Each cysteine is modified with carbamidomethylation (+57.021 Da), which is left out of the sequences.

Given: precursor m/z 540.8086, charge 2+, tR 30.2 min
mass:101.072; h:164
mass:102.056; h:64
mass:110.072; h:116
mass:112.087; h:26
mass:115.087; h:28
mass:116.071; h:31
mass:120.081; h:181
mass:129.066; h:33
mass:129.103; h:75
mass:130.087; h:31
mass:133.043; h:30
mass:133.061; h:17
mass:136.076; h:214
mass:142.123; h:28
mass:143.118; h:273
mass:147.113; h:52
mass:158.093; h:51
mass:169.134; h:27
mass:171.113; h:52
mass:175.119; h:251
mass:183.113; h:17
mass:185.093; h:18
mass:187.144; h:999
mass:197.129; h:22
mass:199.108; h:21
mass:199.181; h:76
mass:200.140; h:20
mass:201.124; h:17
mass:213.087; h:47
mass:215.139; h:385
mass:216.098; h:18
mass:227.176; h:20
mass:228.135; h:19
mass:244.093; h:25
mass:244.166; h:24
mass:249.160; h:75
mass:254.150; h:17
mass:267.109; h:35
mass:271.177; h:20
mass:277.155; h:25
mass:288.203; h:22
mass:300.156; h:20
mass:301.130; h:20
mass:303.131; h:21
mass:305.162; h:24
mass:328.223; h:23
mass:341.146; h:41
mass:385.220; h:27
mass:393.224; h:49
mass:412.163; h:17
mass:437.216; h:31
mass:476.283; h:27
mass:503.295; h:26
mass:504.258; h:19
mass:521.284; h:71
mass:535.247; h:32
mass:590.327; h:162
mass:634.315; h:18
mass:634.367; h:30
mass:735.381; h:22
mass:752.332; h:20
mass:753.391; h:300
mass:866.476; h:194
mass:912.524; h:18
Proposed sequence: TLIYATN(+0.98)KR
Estimated confidence: 0.70
Precursor neutral mass: 1079.603 Da
Identified fragments: 175.119 y(1) | 590.327 y(5) | 753.391 y(6) | 866.476 y(7) | 215.139 b(2) | 328.223 b(3) | 158.093 y(1)-NH3 | 735.381 y(6)-H2O | 197.129 b(2)-H2O | 187.144 a(2) | 199.181 int(LI-CO) | 227.176 int(LI) | 249.160 int(IY-CO) | 277.155 int(IY) | 112.087 imm. R-NH3 | 136.076 imm. Y

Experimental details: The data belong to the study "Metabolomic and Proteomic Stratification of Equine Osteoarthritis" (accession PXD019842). organism=Equus caballus. Experimental condition: material: synovial fluid; extract: native (no depletion). Peptides were generated by digestion with trypsin. The mass spectrometer used for acquisition was Q Exactive.